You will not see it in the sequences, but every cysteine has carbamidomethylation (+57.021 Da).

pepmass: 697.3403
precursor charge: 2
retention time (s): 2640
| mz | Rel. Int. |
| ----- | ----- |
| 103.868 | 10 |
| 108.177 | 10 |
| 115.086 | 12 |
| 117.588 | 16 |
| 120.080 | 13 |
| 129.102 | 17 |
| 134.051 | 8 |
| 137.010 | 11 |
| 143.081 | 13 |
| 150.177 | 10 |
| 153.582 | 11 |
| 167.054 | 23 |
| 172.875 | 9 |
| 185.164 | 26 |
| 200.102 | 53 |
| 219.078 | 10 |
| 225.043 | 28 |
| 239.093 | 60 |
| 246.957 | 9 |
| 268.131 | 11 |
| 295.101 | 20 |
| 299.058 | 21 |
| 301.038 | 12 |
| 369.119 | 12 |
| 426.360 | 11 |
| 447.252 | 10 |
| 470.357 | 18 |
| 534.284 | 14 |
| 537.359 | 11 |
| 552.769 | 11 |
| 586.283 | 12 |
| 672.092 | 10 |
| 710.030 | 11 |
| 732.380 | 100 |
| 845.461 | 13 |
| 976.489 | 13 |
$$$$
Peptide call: AAGMSMIPTSTGAAK - fairly high
Mods: none
Molecular formula: C57H100N16O20S2
Calculated mass: 1392.6741 Da
Precursor mass error: -5.8 ppm
Explained intensity: 37%
Backbone bonds with an ion: 7 of 14
From protein: Glyceraldehyde-3-phosphate dehydrogenase (gapA, A0A0K2G8Y1)
Residues: 200-214
Protein's organism: Nitrospira moscoviensis
What each peak is: y8 at 732.380 | b3 at 200.102 | y1-H2O at 129.102 | y6 at 534.284 | y10 at 976.489 | b2 at 143.081 | y9 at 845.461 | a2 at 115.086 | y5 at 447.252

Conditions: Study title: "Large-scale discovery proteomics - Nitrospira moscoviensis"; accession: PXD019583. Organism(s): Nitrospira moscoviensis. The sample: run type: fraction series; strain: M-1; genome: NZ_CP011801.1; material: cells; medium: NOB mineral salts medium with nitrite; setting: membrane bioreactor, steady state; extract: soluble protein fraction, high pH reversed-phase fractionated; fraction: high pH fraction 5. Proteins were cut into peptides with trypsin. The mass spectrometer used for acquisition was Q Exactive.